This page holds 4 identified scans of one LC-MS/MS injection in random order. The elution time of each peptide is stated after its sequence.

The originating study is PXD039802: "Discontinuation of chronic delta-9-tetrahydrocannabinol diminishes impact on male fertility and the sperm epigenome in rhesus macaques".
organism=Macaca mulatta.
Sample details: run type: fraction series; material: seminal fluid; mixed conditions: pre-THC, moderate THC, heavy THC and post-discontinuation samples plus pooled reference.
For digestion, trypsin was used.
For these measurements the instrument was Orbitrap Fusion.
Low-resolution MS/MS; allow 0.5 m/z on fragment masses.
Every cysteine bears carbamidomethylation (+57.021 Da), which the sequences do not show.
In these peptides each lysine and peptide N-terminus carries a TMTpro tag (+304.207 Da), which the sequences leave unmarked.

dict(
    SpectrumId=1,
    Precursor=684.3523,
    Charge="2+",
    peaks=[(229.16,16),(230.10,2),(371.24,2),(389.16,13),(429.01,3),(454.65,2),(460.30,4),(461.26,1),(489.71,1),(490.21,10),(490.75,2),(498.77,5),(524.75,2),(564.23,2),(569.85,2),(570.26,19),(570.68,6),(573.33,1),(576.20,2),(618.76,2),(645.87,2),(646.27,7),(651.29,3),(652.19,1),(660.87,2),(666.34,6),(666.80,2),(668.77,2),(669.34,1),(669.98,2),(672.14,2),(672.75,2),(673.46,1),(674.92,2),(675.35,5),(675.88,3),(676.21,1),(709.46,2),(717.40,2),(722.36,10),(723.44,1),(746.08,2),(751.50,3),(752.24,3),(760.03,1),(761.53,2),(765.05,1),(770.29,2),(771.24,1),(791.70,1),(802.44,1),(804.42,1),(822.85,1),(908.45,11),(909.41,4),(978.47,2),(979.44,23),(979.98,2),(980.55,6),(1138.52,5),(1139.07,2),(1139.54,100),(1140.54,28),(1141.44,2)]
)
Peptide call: STASAWACPL, probability 99%
Fragment assignments: y2 229.16 | y3 389.16 | y4 460.30 | y4 13C 461.26 | b3 564.23 | y5 646.27 | b4 651.29 | b4 13C 652.19 | precursor-H2O 2+ 675.35 | y6 717.40 | b5 722.36 | b5 13C 723.44 | b6 908.45 | b6 13C 909.41 | b7 979.44 | b8 1139.54 | b8 13C 1140.54
Elution time: 86.6 minutes

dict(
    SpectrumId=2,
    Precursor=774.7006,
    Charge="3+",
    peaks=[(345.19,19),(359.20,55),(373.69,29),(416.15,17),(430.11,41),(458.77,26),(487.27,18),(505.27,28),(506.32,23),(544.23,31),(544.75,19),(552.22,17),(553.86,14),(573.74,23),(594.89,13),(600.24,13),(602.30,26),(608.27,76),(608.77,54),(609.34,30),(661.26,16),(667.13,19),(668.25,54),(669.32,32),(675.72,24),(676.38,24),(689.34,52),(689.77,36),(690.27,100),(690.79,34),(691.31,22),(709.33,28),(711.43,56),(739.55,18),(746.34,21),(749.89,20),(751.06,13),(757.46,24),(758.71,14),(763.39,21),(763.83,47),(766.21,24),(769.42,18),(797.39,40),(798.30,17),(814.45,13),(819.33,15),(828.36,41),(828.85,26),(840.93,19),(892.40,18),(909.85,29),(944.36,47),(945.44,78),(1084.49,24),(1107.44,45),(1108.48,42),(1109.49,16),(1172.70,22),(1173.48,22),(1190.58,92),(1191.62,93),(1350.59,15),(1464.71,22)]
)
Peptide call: SCHGLGGNQYFEYTTQR, probability 99%
Fragment assignments: b3 2+ 345.19 | b4 2+ 373.69 | b5 2+ 430.11 | b6 2+ 458.77 | b7 2+ or y4-H2O 487.27 | y4 505.27 | b8 2+ 544.23 | b2 552.22 | b9 2+ 608.27 | a3 661.26 | y5 668.25 | y10 2+ 675.72 | b3 689.34 | b10 2+ 690.27 | b4 746.34 | b11 2+ 763.83 | y6 797.39 | y6 13C 798.30 | b12 2+ 828.36 | b13 2+ 909.85 | y7 944.36 | y8 1107.44
Elution time: 62.1 minutes

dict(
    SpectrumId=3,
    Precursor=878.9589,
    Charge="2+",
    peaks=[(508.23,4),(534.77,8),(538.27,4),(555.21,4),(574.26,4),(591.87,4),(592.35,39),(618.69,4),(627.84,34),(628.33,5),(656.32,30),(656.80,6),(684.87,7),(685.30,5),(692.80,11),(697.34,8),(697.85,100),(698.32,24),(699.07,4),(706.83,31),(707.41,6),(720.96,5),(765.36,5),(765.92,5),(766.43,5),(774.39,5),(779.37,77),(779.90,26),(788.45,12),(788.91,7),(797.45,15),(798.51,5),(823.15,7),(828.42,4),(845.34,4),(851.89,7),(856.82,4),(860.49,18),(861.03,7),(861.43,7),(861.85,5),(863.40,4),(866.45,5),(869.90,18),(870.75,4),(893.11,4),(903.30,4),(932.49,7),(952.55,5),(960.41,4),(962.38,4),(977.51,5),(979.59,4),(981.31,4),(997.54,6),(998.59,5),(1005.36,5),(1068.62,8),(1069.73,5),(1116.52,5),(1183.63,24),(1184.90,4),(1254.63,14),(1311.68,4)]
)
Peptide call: IHEISLADAGTYY, probability 99%
Fragment assignments: b7 2+ 534.77 | y5 574.26 | b8 2+ 592.35 | b9 2+ 627.84 | a3 or b10 2+ 656.32 | b11-H2O 2+ 697.85 | b11 2+ 706.83 | b4-H2O 779.37 | b12 2+ 788.45 | b4 797.45 | b4 13C 798.51 | b5-H2O 866.45 | precursor-H2O 2+ 869.90 | y9 960.41 | b6-H2O 979.59 | b6 997.54 | b7 1068.62 | b7 13C 1069.73 | b8 1183.63 | b9 1254.63 | b10 1311.68
Elution time: 87.7 minutes

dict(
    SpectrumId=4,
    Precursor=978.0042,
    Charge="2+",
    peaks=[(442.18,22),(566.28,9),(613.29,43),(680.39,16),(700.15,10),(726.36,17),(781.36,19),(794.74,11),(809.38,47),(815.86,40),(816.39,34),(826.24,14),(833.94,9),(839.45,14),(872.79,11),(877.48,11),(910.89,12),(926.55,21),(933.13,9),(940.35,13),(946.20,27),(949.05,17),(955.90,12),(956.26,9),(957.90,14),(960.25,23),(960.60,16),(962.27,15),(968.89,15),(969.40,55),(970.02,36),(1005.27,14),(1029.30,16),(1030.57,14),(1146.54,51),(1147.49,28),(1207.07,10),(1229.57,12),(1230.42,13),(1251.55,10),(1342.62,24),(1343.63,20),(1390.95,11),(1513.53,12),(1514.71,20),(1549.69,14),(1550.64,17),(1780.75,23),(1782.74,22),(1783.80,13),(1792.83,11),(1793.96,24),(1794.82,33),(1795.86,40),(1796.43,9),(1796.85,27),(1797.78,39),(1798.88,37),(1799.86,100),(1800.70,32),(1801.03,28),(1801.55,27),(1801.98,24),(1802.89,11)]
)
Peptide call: TCNEGYSLIGNPVAR, probability 99%
Fragment assignments: y4 442.18 | b2 566.28 | y6 613.29 | b3 680.39 | y7 726.36 | a4 781.36 | b4 809.38 | y8 839.45 | y9 926.55 | precursor-H2O 2+ 969.40 | b6 1029.30 | y11 1146.54 | y11 13C 1147.49 | b8 1229.57 | b9 1342.62 | b9 13C 1343.63 | b11 1513.53 | y14 1549.69 | y14 13C 1550.64 | b14 1780.75
Elution time: 72.4 minutes